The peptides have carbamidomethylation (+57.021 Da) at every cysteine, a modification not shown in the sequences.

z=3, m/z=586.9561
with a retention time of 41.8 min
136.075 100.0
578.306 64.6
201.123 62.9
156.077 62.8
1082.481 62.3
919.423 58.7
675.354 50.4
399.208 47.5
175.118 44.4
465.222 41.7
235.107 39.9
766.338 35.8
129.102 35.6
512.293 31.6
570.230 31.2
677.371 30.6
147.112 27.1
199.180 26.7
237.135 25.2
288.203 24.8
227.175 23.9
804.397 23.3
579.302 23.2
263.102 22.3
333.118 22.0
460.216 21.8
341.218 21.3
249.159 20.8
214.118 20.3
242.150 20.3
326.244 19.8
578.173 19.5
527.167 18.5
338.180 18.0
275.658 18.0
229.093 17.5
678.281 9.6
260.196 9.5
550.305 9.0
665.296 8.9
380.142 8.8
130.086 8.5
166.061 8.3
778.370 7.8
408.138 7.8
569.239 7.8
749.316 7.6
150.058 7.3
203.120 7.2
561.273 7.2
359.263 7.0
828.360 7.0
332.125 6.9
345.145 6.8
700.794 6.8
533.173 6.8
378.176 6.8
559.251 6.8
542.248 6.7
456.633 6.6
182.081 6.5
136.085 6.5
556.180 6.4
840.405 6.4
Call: VHNNIVYN(deam)EYISHR (prob. 0.99)
Explained intensity: 50%; Protein match: DNA/RNA-binding protein KIN17 (KIN, O60870); Protein positions: 89-102; Protein's organism: Homo sapiens; Measured neutral mass: 1757.846 Da
Annotated peaks:
- imm. Y, 136.075
- y_1, 175.118
- int(IS), 201.123
- int(NN), 229.093
- b_2, 237.135
- y_5²⁺, 338.180
- y_3, 399.208
- int(YN(deam)E), 408.138
- y_7²⁺, 460.216
- b_4, 465.222
- y_4, 512.293
- a_5, 550.305
- b_5-NH3, 561.273
- b_5, 578.306
- y_5, 675.354
- b_6, 677.371
- y_6, 804.397
- y_7, 919.423
- y_8, 1082.481

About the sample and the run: The sample was taken from Homo sapiens. Sample conditions: strain: K562; treatment: none (nuclear proteome); extract: nuclear extract, FASP digest; method: label-free, SAX fractionation; fraction: SAX pH 6. Enzyme: trypsin. The spectra were recorded with HCD fragmentation.